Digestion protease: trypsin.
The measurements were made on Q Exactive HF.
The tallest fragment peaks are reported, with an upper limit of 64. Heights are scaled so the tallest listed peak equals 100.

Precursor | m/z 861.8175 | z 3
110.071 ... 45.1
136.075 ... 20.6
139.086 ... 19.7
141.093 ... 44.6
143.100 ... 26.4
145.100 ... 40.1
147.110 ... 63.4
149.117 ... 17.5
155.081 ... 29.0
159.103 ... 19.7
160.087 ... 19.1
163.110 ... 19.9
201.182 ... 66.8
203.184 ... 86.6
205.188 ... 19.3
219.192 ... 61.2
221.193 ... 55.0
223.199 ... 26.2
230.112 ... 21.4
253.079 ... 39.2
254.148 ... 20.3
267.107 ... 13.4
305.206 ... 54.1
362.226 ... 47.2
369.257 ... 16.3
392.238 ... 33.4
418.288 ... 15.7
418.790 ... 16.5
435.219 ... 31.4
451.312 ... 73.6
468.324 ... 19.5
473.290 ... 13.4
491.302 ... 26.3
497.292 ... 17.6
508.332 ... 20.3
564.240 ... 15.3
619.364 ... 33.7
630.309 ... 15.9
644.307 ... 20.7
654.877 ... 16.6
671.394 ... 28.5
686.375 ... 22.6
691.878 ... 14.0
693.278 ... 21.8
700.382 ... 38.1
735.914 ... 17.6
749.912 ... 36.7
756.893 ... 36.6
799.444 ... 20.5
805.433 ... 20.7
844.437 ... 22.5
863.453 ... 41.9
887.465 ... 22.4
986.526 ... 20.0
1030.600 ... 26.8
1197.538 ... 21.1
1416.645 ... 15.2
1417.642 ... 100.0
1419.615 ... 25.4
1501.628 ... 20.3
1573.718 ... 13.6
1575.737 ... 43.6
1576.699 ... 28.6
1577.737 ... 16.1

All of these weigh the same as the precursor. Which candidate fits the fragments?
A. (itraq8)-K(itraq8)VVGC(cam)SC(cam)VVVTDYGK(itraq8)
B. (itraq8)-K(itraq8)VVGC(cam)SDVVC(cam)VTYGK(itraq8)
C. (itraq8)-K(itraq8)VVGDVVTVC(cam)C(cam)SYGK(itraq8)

Select A ((itraq8)-K(itraq8)VVGC(cam)SC(cam)VVVTDYGK(itraq8)).

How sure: 0.99
Fragment matches: 136.08 immonium Y, 305.21 whole tag, 369.26 b1(2+), 418.79 b2(2+), 451.31 y1, 468.32 b3(2+), 491.30 y2-17, 508.33 y2, 671.39 y3, 700.38 b7(2+), 749.91 b8(2+), 799.44 b9(2+), 887.47 y5, 986.53 y6